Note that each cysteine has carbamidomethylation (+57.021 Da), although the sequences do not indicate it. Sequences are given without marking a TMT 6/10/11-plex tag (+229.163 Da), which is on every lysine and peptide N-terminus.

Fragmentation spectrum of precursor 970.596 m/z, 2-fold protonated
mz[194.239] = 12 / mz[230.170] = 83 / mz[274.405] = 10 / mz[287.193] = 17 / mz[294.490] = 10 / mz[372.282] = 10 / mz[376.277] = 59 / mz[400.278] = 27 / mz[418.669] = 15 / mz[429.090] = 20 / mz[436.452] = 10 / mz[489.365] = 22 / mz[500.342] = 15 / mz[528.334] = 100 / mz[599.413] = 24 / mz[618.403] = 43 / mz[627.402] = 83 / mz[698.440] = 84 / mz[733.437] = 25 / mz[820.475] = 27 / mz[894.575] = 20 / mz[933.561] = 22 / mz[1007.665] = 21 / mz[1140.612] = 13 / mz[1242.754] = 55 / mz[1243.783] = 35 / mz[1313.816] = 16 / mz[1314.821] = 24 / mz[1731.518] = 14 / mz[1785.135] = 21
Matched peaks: 376.28 -> y1, 489.37 -> y2, 618.40 -> y3, 733.44 -> y4, 820.48 -> y5, 933.56 -> y6, 1242.75 -> y9, 287.19 -> b1, 400.28 -> b2, 528.33 -> b3, 627.40 -> b4, 698.44 -> b5, 894.58 -> b7, 1007.67 -> b8, 372.28 -> a2, 500.34 -> a3, 599.41 -> a4, 230.17 -> whole tag
Peptide candidates:
1) GLQVAPVLLSDELK: 99%
PTMs: only the fixed ones
Elemental formula: C83[13C]8H156N18[15N]2O25
Calculated monoisotopic mass: 1939.1760 Da
Cleavages seen: 12 of 13
Measured neutral mass: 1939.177 Da
Residues whose order the peaks leave open: P6-V7

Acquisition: Sample origin: Rattus norvegicus. The sample: strain: INS-1E; material: cell lysate; medium: Krebs-Ringer bicarbonate HEPES buffer; multiplexed conditions: high glucose 16.7 mM and low glucose 2.5 mM at 5, 30 and 60 min. Digestion enzyme: trypsin. Tandem mass spectra were obtained on LTQ Orbitrap Elite.